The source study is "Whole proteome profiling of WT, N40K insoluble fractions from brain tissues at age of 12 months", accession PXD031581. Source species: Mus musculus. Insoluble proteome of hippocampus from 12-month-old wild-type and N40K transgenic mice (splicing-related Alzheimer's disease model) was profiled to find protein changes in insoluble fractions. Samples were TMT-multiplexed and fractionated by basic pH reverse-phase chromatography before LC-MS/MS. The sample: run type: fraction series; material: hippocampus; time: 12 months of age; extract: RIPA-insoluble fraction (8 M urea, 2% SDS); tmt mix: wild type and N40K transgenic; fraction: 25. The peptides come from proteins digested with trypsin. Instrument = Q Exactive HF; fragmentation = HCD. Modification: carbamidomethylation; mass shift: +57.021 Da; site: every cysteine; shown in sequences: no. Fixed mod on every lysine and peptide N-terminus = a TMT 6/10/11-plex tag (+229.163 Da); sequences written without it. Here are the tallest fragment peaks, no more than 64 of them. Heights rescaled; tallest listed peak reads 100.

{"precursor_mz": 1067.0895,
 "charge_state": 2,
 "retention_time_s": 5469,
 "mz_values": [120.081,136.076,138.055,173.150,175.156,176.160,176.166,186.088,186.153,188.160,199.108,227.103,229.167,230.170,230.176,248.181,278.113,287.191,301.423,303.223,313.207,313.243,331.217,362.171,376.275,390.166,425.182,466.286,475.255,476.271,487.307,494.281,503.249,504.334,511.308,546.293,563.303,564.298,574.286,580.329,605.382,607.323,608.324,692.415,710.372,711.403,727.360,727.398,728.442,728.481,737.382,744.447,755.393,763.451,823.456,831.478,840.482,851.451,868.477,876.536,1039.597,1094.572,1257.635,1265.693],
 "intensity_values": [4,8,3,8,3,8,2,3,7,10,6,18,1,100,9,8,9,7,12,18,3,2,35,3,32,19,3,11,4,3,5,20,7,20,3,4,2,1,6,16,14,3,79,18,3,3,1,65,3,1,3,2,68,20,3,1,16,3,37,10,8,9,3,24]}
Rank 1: TYNFLPEYLASTQK (firm, 99%)
Mods: only the fixed ones
Chemical formula: C94[13C]8H155N19[15N]2O28
Calculated mass: 2132.1560 Da
Precursor error: +4.0 ppm
Share of listed intensity explained: 85%
Bond coverage: 12 of 13
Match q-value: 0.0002
Source protein: Leukocyte elastase inhibitor A (Serpinb1a, Q9D154)
Position in protein: 97-110
Peak assignments: 230.170 (tag ion); 608.324 (b3); 755.393 (b4); 727.398 (a4); 868.477 (b5); 331.217 (b1); 376.275 (y1); 1265.693 (y9); 494.281 (b2); 504.334 (y2); 763.451 (y5); 390.166 (PEY internal); 227.103 (PE internal); 692.415 (y4); 303.223 (a1); 580.329 (a3); 840.482 (a5); 605.382 (y3); 466.286 (a2); 876.536 (y6); 278.113 (YN internal); 1094.572 (b7); 1039.597 (y7); 136.076 (Imm-Y); 503.249 (LPEY internal); 574.286 (PEYLA internal); 199.108 (PE-CO internal); 487.307 (y2-NH3); 120.081 (Imm-F); 425.182 (YNF internal); 1257.635 (b8); 737.382 (b4-H2O); 851.451 (b5-NH3); 476.271 (b2-H2O)